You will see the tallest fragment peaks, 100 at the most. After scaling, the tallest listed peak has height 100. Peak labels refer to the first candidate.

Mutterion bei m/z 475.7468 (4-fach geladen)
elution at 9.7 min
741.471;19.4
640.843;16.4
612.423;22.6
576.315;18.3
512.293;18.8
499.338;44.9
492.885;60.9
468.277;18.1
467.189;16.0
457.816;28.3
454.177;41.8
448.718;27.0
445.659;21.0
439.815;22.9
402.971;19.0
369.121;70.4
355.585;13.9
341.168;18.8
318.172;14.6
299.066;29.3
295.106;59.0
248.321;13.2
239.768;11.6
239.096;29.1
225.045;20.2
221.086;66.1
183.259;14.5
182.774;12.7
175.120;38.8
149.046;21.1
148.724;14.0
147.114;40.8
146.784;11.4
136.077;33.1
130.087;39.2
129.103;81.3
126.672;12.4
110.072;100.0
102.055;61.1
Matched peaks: {"imm H": 110.072, "imm E": 102.055, "y4": 499.338, "y1": 175.120, "y5": 612.423, "y6": 741.471, "y10(2+)": 576.315, "y8(2+)": 468.277, "y11(2+)": 640.843}
Best candidate: KFSQEEESGHEIPVKR, probability 90%
Elemental formula: C82H130N24O28; Intensity explained: 28%; Bonds covered: 7 of 15; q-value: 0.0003; From protein: Inner membrane assembly complex subunit 17 (INA17, Q02888); Residues: 88-103; Order not fixed by the main ion series: K1-E5, E7-S8, G9-H10, P13-K15

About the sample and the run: The biological material was derived from Saccharomyces cerevisiae. The study screens AMPylated (and phosphorylated) proteins in yeast mitochondria from wild-type cells and cells lacking the SelO-family AMPylase Fmp40. Percoll-purified mitochondria from both strains were analysed label-free, alongside Trx3-myc pull-downs from both backgrounds. A role for Atp16 serine 29 modification in ATP synthase coupling was then tested with point mutants. Conditions of this sample: material: mitochondria; genotype: wild type; method: Orbitrap Exploris 480, DDA positive mode. Protease used: trypsin. Fragmentation: HCD.